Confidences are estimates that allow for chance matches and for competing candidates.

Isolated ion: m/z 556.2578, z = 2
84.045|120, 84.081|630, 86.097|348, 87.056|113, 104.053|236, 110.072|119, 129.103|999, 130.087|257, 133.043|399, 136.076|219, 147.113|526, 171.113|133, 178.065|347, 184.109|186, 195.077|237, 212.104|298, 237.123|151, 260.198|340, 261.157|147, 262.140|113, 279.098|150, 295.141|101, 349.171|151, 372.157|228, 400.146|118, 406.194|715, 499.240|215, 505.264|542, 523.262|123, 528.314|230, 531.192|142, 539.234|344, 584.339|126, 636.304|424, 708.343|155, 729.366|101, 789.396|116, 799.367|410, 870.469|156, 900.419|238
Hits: {"NPTYMVGSDK": "secure"}
Modifications: none
Molecular formula: C47H74N12O17S
Calculated monoisotopic mass: 1110.5016 Da
Error: -0.5 ppm
Measured neutral mass: 1110.501 Da
Peaks accounted for:
| m/z | ion |
|---|---|
| 147.113 | y1 +K |
| 262.140 | y2 +D |
| 349.171 | y3 +S |
| 406.194 | y4 +G |
| 505.264 | y5 +V |
| 636.304 | y6 +M |
| 799.367 | y7 +Y |
| 900.419 | y8 +T |
| 499.240 | y9²⁺ +P |
| 212.104 | b2 +NP |
| 129.103 | y1-H2O |
| 130.087 | y1-NH3 |
| 195.077 | b2-NH3 |
| 295.141 | b3-H2O |
| 87.056 | a1 |
| 184.109 | a2 |
| 84.081 | imm. K-NH3 |
| 104.053 | imm. M |
| 136.076 | imm. Y |

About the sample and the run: Conditions of this sample: organism: Arabidopsis thaliana; strain: Columbia; material: submerged culture medium; genotype: wild type; medium: B5 liquid medium with 1% sucrose; extract: Lys-C/trypsin digest. Digested with trypsin. Measured on Q Exactive (HCD).